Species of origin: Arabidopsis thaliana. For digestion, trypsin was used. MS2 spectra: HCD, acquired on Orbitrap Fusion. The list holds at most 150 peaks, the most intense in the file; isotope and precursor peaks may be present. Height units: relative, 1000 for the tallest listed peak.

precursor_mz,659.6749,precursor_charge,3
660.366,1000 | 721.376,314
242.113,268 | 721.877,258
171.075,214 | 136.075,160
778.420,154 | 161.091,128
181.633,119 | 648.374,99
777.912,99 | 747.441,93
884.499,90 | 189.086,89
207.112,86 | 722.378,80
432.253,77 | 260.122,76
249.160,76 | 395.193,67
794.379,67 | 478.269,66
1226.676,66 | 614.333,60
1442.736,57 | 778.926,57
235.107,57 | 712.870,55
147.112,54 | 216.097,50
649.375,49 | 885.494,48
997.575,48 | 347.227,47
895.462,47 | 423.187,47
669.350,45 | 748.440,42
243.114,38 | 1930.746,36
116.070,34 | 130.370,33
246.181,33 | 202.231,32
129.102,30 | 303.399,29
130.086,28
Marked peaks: 147.112 y1, 246.181 y2, 347.227 y3, 478.269 y4, 648.374 y6, 747.441 y7, 884.499 y8, 997.575 y9, 721.376 y13++, 777.912 y14++, 189.086 b2, 260.122 b3, 423.187 b4, 129.102 y1-H2O, 130.086 y1-NH3, 669.350 y12-NH3++, 712.870 y13-NH3++, 171.075 b2-H2O, 242.113 b3-H2O, 161.091 a2, 395.193 a4, 207.112 internal AY-CO, 216.097 internal SQ, 235.107 internal AY, 136.075 imm(Y), 243.114 b3-H2O iso1, 649.375 y6 iso1, 721.877 y13++ iso1, 722.378 y13++ iso2, 748.440 y7 iso1, 778.420 y14++ iso1, 778.926 y14++ iso2
Best hit: TSAYISQNDLHVGIMTVK
ID confidence: 0.99
Calculated mass: 1976.0037 Da | Cleavages seen: 12 of 17 | Precursor neutral mass: 1976.003 Da | Order taken from the database: T1-S2, S6-D9, G13-I14